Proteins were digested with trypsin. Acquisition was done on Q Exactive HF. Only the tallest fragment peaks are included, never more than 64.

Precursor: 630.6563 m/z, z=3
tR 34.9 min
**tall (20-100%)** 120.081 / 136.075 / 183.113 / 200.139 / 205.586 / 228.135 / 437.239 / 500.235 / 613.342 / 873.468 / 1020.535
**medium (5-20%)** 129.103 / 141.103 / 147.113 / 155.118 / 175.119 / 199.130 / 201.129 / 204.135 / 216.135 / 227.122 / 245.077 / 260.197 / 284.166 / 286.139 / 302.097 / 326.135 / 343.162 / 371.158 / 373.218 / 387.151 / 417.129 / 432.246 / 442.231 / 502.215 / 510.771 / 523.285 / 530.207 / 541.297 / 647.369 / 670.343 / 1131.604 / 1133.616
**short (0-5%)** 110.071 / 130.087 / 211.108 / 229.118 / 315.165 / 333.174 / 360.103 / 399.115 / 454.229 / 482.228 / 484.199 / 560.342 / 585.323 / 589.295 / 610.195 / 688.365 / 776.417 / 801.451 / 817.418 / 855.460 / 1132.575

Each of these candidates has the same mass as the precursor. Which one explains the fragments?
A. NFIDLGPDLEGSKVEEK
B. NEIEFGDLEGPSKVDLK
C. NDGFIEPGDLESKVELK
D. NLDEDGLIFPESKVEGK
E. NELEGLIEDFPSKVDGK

The answer is D. Matched b and y ion counts: 2 for A, 2 for B, 2 for C, 14 for D and 2 for E.

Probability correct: 0.99
Peak labels: 200.139 a2, 873.468 y8, 120.081 imm. F, 1020.535 y9, 437.239 y8^2+, 228.135 b2, 129.103 y1-H2O, 670.343 internal-PESKVE, 286.139 internal-DGL, 442.231 internal-PESK, 204.135 y2, 417.129 internal-DEDG, 245.077 internal-DE, 541.297 internal-PESKV, 147.113 y1, 647.369 y6, 1133.616 y10, 432.246 y4, 343.162 b3, 510.771 y9^2+, 216.135 internal-SK, 326.135 b3-NH3, 302.097 internal-EDG, 333.174 y3, 211.108 b2-NH3, 360.103 internal-DED, 315.165 a3, 130.087 y1-NH3, 229.118 internal-LD, 776.417 y7, 855.460 y8-H2O, 560.342 y5